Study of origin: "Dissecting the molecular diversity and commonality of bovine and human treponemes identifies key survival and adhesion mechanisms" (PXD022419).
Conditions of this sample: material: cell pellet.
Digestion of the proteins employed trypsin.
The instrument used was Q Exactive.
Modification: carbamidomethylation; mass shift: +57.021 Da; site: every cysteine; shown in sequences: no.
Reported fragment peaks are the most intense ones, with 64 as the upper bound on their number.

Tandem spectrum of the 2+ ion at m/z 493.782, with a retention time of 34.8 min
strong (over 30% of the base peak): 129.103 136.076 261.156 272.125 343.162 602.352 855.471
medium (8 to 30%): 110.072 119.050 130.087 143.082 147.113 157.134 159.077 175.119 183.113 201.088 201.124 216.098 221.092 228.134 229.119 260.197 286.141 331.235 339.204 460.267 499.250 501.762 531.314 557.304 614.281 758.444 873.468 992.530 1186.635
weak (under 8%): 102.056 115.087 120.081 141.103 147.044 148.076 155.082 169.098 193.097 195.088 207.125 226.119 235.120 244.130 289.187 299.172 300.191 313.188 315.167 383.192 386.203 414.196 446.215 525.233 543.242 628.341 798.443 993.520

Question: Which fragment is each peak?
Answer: 147.113 y1 | 260.197 y2 | 331.235 y3 | 531.314 y5 | 602.352 y6 | 758.444 y8 | 873.468 y9 | 229.119 b2 | 286.141 b3 | 129.103 y1-H2O | 130.087 y1-NH3 | 201.124 a2 | 228.134 int GVA | 272.125 int DGV | 299.172 int GVAA | 343.162 int DGVA | 102.056 Imm-E

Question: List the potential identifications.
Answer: IDGVAAEAIK
Reliability: 0.99
Another precursor seems to contribute: YGAPPHGGIAPGLDR (3+), giving 175.119 y1 | 221.092 b2 | 557.304 y5 | 628.341 y6 | 798.443 y8 | 855.471 y9 | 992.530 y10 | 1186.635 y12